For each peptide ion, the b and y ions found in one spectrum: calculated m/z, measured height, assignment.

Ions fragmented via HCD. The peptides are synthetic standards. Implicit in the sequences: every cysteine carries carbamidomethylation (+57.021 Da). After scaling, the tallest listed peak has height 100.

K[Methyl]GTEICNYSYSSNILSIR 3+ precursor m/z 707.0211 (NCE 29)
175.119 13 y1
200.139 2 b2
288.203 6 y2
352.176 7 b6++
375.235 39 y3
409.197 7 b7++
430.230 15 b4
488.319 66 y4
490.729 25 b8++
526.790 3 y9++
534.245 20 b9++
543.314 33 b5
601.403 19 y5
615.777 1 b10++
659.293 7 b11++
703.344 24 b6
715.446 28 y6
759.830 1 b13++
802.478 53 y7
816.372 15 b14++
817.387 75 b7
889.510 100 y8
980.451 30 b8
1052.573 58 y9
1067.483 37 b9
1139.605 55 y10
1230.546 12 b10
1302.669 1 y11
1317.578 2 b11
1518.653 3 b13

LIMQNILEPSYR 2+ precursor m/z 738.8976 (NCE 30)
175.119 9 y1
227.175 44 b2
338.182 3 y2
358.216 4 b3
425.214 1 y3
486.274 4 b4
522.267 100 y4
560.293 2 y9++
600.317 13 b5
625.814 3 y10++
651.310 42 y5
713.401 8 b6
764.394 90 y6
877.478 27 y7
991.521 58 y8
1119.579 23 y9
1250.620 35 y10

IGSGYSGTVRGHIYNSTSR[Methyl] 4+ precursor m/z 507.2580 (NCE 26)
171.113 13 b2
377.214 3 y3
464.246 5 y4
496.251 1 y8++
516.934 6 y14+++
571.289 10 y15+++
578.289 15 y5
586.794 8 b12++
590.296 17 y16+++
602.813 1 y10++
613.299 4 b18+++
619.306 48 y17+++
638.314 100 y18+++
643.336 2 b13++
652.347 3 y11++
702.871 3 y12++
731.381 17 y13++
741.353 14 y6
774.898 38 y14++
854.437 3 y7
856.429 3 y15++
884.940 7 y16++

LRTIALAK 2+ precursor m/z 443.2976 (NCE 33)
147.113 98 y1
218.150 47 y2
270.192 6 b2
278.184 4 b5++
331.234 5 y3
371.240 4 b3
386.756 1 y7++
402.271 4 y4
484.324 12 b4
555.361 100 b5
616.403 7 y6
668.445 99 b6
739.482 58 b7

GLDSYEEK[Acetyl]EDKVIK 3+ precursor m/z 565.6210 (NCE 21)
171.113 9 b2
286.140 2 b3
580.314 3 y9++
661.846 6 y10++
705.362 17 y11++
762.875 100 y12++

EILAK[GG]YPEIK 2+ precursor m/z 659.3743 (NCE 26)
147.113 14 y1
243.134 50 b2
260.197 18 y2
356.218 21 b3
389.239 4 y3
427.255 19 b4
446.250 10 y6++
481.769 31 y7++
486.292 57 y4
538.311 100 y8++
594.853 6 y9++
649.356 63 y5
669.393 10 b5
832.456 7 b6
891.493 36 y6
929.509 3 b7
962.531 48 y7
1058.552 3 b8
1075.615 35 y8
1171.636 3 b9

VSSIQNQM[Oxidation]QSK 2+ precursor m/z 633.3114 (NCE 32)
147.113 34 y1
187.108 89 b2
234.145 25 y2
274.140 64 b3
362.203 16 y3
440.203 8 y7++
509.239 37 y4
637.297 24 y5
751.340 100 y6
879.399 98 y7
992.483 24 y8
1079.515 67 y9

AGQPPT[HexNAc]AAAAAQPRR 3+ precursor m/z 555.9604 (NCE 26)
129.066 5 b2
175.119 1 y1
257.124 12 b3
354.177 1 b4
656.852 7 y11++
705.378 100 y12++

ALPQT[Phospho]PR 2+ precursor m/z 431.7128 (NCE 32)
175.119 12 y1
185.128 14 b2
272.172 100 y2
339.652 67 y5++
453.186 4 y3
581.244 3 y4
678.297 43 y5

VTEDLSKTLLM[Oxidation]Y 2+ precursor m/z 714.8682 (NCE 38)
182.081 26 y1
201.123 100 b2
329.117 99 y2
330.166 9 b3
442.201 25 y3
445.193 52 b4
550.814 2 b10++
555.285 10 y4
558.277 9 b5
624.331 4 b11++
645.309 7 b6
656.332 28 y5
773.404 7 b7
784.427 20 y6
871.459 35 y7
874.452 23 b8
984.543 16 y8
987.536 12 b9
1099.570 11 y9
1228.613 7 y10
1329.661 2 y11

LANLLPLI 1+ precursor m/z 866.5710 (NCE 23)
245.186 1 y2
299.171 16 b3
342.239 71 y3
412.255 67 b4
455.323 17 y4
525.340 100 b5
622.392 4 b6
735.476 3 b7

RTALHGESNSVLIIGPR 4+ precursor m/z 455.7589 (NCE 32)
165.100 2 y3++
175.119 25 y1
221.642 2 y4++
272.172 11 y2
318.682 2 b6++
329.193 51 y3
383.204 17 b7++
426.720 12 b8++
442.277 92 y4
483.741 33 b9++
527.257 100 b10++
555.361 50 y5
576.791 17 b11++
579.336 17 b5
633.333 10 b12++
668.445 42 y6
765.400 3 b7

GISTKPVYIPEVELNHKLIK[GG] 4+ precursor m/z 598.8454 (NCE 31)
171.113 6 b2
261.156 21 y1
374.240 7 y2
423.740 2 b8++
478.609 19 y11+++
487.324 2 y3
490.306 2 y7++
554.827 3 y8++
593.321 1 b16+++
604.362 9 y9++
615.419 3 y4
668.883 5 y10++
678.730 3 y16+++
683.409 12 b7
717.409 100 y11++
741.423 9 y18+++
752.478 3 y5
773.951 2 y12++
846.472 48 b8
855.483 2 y13++
953.543 11 y15++
959.556 9 b9
979.605 3 y7
1108.647 3 y8
1207.716 2 y9
1433.811 3 y11

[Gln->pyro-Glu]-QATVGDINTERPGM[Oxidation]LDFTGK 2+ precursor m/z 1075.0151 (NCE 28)
147.113 21 y1
204.134 43 y2
305.182 40 y3
383.193 37 b4
440.214 12 b5
452.250 81 y4
555.241 34 b6
567.277 19 y5
668.325 16 b7
680.361 13 y6
684.335 7 y12++
741.356 14 y13++
797.898 100 y14++
855.412 9 y15++
883.416 14 b9
883.923 23 y16++
884.418 22 y8
933.457 19 y17++
981.471 38 y9
983.981 10 y18++
1137.572 21 y10
1168.559 60 b11
1266.615 10 y11
1367.662 10 y12
1481.705 22 y13
1697.780 21 b16
1766.838 9 y16
1844.848 8 b17